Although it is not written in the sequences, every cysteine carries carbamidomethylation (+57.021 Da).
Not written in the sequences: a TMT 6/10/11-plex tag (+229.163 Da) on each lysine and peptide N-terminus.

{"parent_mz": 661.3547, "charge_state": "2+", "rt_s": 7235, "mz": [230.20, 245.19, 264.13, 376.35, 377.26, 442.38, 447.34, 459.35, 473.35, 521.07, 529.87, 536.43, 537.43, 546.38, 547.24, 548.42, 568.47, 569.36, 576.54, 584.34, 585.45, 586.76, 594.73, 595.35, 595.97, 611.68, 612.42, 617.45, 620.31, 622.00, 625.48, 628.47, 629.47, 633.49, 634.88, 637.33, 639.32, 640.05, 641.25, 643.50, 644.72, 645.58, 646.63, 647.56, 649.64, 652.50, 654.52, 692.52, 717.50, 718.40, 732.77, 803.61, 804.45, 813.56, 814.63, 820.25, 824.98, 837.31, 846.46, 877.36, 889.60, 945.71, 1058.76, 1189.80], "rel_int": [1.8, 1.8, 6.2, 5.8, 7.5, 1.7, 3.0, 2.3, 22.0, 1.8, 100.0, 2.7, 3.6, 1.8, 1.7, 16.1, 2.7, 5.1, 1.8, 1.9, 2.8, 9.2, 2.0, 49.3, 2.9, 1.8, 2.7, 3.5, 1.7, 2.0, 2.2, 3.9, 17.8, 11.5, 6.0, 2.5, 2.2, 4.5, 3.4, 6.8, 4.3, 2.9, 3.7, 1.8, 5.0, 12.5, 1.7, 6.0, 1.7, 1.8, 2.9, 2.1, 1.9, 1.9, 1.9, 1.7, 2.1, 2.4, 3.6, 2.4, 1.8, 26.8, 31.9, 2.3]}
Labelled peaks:
264.13	y2
377.26	y3
459.35	y4-NH3
652.50	parent-H2O 2+
717.50	b4
846.46	b5
945.71	b6
1058.76	b7
1189.80	b8
Proposed peptide: LVQM(ox)EVLMN
How sure: very strong, 98%
PTMs: oxidation on M4 | Chemical formula: C54[13C]4H101N12[15N]O17S2 | Bonds covered: 5 of 8 | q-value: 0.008 | Protein: Nuclear pore complex protein Nup93 (NUP93, Q8N1F7) | Protein positions: 811-819 | Taxon: Homo sapiens

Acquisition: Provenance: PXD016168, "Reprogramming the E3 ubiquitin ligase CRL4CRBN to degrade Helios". The sample was prepared from Homo sapiens. Conditions of this sample: run type: fraction series; strain: Jurkat; material: cells; health: T-cell acute lymphoblastic leukemia cell line; time: 4 hours; tmt channels: vehicle (DMSO) x3, ALV1 1 µM, ALV2 1 µM; fraction: 18. Proteolysis: trypsin. Peptides were fragmented with CID and the spectra were recorded on Orbitrap Fusion Lumos. Fragment tolerance: 0.5 m/z.